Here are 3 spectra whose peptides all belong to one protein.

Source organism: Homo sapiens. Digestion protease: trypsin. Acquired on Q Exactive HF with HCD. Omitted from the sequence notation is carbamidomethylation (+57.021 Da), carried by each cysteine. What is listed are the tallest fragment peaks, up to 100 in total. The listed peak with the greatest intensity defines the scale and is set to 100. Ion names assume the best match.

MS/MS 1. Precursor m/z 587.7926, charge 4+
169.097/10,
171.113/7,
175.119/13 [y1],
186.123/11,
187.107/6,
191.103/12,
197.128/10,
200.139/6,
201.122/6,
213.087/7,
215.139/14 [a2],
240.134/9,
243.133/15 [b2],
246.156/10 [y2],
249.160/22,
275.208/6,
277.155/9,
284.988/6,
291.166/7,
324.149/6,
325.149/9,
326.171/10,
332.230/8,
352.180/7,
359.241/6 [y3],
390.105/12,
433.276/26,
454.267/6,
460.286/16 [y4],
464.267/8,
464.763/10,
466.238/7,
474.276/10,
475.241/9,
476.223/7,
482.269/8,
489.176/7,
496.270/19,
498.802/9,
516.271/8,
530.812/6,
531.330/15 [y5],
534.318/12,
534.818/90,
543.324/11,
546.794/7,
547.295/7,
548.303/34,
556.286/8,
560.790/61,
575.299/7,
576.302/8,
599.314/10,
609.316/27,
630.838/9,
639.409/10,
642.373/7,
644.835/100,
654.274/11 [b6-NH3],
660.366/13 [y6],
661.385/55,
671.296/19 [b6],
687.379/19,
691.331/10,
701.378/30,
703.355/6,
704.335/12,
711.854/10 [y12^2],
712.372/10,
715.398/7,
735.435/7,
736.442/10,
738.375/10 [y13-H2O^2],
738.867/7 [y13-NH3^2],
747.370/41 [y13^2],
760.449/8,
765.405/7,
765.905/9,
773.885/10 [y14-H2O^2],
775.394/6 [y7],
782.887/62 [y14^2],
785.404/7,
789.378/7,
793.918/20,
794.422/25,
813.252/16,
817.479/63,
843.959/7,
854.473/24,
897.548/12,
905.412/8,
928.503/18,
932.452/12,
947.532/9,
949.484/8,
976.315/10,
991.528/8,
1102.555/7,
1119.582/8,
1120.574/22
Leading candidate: LEAENNLAAYRQEADEATLAR (confidence 99%)

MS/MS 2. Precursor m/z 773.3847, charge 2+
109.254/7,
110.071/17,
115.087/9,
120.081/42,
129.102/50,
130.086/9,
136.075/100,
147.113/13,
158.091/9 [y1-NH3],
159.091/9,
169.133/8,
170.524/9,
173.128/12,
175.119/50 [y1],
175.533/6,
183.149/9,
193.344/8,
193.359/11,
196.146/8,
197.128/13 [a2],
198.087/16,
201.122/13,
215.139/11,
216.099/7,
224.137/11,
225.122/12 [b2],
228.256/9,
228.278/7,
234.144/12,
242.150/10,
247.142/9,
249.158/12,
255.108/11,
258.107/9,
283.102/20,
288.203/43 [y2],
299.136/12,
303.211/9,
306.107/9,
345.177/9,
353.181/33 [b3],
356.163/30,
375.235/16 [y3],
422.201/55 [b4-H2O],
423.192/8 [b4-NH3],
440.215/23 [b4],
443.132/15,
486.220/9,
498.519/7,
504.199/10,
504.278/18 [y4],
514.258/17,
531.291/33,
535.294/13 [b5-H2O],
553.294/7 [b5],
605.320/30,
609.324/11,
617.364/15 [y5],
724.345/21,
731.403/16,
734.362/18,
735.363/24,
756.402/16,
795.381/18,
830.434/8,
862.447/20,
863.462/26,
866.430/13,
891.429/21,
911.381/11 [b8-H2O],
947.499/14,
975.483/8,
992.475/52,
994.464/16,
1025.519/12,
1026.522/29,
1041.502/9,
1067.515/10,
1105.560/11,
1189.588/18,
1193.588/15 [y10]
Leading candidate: (pyro)-QLQSLTCDLESLR (confidence 99%)

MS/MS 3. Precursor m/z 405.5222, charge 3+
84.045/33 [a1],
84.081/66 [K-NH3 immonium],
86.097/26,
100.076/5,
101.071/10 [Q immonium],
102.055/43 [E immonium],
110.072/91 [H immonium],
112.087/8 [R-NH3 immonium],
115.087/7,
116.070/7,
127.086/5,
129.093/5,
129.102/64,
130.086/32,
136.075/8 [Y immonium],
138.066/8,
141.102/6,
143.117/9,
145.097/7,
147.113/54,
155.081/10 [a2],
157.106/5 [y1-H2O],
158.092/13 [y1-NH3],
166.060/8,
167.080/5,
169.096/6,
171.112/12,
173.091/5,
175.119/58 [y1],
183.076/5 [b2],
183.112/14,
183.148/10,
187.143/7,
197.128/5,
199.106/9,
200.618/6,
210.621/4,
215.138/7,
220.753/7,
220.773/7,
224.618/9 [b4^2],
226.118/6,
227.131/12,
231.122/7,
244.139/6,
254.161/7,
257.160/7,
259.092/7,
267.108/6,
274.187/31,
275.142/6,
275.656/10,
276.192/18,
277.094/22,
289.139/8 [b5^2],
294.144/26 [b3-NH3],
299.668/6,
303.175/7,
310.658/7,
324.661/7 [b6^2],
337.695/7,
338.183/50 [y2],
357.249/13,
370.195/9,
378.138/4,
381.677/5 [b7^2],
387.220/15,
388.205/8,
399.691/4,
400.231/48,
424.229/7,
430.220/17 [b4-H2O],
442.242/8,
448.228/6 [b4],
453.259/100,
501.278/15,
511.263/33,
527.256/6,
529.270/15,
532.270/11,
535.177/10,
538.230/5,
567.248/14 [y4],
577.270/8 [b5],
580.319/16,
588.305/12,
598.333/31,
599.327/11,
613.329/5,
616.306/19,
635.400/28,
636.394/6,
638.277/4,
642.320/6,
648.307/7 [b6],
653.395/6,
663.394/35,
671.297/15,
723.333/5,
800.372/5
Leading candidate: (pyro)-QAKHEANDYR (confidence 99%)

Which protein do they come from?
Glial fibrillary acidic protein (GFAP, P14136).

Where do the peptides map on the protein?
LEAENNLAAYRQEADEATLAR (163-183), QAKHEANDYR (277-286), QLQSLTCDLESLR (288-300).

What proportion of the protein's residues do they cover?
44 of 432 residues covered (10%).